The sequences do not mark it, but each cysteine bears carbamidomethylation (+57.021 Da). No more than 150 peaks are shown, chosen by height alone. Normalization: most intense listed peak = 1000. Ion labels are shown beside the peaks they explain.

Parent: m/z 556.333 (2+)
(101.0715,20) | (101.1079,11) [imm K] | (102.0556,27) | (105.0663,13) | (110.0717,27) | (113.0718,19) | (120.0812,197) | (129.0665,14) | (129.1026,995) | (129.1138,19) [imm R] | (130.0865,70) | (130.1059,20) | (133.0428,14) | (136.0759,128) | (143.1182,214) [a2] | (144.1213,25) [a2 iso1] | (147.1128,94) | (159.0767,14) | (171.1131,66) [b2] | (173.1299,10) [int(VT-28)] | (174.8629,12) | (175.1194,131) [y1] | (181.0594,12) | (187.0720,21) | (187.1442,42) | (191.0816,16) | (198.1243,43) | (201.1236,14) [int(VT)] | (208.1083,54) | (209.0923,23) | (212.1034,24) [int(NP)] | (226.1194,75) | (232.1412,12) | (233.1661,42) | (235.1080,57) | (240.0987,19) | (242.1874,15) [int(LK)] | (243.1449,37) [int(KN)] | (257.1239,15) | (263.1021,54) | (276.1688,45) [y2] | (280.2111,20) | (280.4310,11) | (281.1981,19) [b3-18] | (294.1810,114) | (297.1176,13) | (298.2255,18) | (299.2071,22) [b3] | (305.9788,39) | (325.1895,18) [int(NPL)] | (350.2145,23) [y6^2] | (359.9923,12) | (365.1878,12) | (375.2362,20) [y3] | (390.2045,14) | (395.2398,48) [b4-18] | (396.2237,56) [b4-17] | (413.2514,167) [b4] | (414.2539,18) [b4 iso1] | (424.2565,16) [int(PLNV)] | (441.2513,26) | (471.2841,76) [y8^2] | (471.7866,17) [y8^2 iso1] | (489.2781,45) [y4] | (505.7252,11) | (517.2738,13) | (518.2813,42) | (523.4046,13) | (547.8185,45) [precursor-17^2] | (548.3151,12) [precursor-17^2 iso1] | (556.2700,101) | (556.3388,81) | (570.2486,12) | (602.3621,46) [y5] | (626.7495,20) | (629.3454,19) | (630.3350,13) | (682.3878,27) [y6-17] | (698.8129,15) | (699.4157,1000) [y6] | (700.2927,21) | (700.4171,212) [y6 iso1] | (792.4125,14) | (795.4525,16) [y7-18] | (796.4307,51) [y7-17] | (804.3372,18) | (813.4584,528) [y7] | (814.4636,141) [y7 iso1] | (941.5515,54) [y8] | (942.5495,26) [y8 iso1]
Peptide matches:
1. GLKNPLNVTR, probability 0.99
Formula: C48H86N16O14
Share of listed intensity explained: 54%
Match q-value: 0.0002
Protein's organism: Clostridioides difficile
Measured neutral mass: 1110.651 Da
Order taken from the database: G1-L2

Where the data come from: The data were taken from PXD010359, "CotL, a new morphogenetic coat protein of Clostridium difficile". The sample comes from Clostridioides difficile 630. The sample: strain: 630; material: spores; extract: total spore proteins, urea 8 M. Digest: trypsin. Measured on Q Exactive HF (HCD).